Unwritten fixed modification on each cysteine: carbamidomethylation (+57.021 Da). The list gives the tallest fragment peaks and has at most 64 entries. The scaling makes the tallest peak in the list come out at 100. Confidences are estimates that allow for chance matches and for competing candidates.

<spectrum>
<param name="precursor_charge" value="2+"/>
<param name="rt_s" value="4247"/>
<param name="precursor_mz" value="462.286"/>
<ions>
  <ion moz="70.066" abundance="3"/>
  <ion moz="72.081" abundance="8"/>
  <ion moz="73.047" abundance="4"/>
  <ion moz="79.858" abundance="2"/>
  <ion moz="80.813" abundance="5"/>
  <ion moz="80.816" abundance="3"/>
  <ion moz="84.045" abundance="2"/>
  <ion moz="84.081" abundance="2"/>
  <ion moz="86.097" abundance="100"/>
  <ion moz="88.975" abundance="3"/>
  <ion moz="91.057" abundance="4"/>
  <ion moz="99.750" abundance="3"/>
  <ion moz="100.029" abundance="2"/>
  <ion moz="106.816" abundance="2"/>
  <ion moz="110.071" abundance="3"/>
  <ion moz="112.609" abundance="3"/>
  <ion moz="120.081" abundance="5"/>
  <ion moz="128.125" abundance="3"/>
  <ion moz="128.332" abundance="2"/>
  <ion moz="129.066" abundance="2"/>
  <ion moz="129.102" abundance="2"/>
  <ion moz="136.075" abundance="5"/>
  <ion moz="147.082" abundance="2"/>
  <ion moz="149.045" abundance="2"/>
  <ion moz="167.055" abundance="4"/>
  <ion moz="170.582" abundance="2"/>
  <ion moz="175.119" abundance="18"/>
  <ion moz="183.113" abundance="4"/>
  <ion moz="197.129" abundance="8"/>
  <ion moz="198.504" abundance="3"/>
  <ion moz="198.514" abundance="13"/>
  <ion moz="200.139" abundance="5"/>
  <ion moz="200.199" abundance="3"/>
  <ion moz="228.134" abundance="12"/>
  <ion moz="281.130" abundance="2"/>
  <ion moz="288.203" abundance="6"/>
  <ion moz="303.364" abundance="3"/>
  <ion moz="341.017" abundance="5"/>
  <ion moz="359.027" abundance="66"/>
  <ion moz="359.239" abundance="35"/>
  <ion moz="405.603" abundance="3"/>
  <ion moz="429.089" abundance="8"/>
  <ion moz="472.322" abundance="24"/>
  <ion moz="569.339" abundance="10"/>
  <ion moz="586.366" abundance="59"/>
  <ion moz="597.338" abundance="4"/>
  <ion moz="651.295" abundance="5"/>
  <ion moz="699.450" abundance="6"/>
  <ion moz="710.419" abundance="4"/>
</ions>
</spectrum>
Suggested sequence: (-17.03)-QIINIAIR (firm)
Modifications: cyclisation to pyroglutamate on the N-terminus
Calculated monoisotopic mass: 922.5600 Da
Share of listed intensity explained: 59%
Backbone bonds with an ion: 6 of 7
Precursor neutral mass: 922.557 Da
Stretches of unproven order: Q1-I2
Annotated peaks:
175.119 y1
288.203 y2
359.239 y3
472.322 y4
586.366 y5
699.450 y6
569.339 y5-17
84.045 a1
197.129 a2
200.139 internal-IN-28
228.134 internal-IN
86.097 L/I immonium

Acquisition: Sample: Schistosoma mansoni. The sample: material: esophageal fragment of adult worm; time: adult, 45 days after mouse infection. Digestion: trypsin. The spectra were recorded on Q Exactive HF.